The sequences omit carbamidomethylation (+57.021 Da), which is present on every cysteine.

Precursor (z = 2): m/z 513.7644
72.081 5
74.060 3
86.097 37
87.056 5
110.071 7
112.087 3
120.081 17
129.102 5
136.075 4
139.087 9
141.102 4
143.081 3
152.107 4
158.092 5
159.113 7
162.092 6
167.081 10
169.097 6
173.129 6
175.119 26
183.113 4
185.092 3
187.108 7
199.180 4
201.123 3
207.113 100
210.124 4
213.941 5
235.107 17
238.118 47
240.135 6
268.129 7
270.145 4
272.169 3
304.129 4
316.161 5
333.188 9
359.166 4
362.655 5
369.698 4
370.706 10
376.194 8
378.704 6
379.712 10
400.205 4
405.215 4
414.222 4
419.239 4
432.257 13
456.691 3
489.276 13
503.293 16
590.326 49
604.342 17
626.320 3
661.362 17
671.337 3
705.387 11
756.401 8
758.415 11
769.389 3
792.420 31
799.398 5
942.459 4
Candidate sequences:
#1 SFSTTAVSAR (0.99)
Modifications: none
Elemental formula: C43H71N13O16
Mass error: +0.1 ppm
Cleavages seen: 7 of 9
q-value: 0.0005
Protein: Syntaxin-binding protein 1 (STXBP1, P61763)
Protein positions: 509-518
Taxon: Bos taurus
Measured neutral mass: 1025.514 Da
Residues whose order the peaks leave open: S1-F2, S8-A9
Ions assigned: immonium V (72.081), immonium T (74.060), immonium R-NH3 (112.087), immonium F (120.081), y1-NH3 (158.092), VS-CO internal (159.113), VS-H2O internal (169.097), y1 (175.119), VS internal (187.108), a2 (207.113), b2 (235.107), b3-H2O (304.129), y3-NH3 (316.161), y3 (333.188), y4 (432.257), y5 (503.293), y6 (604.342), y7 (705.387), y8 (792.420)

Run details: Species in the dataset: Bos taurus and Mus musculus. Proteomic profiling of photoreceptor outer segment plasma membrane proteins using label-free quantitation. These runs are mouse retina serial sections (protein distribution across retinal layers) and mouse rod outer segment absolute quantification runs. Conditions of this sample: material: retina serial section; section number: 6. Digest: trypsin. Instrument: Q Exactive HF (fragmentation by HCD).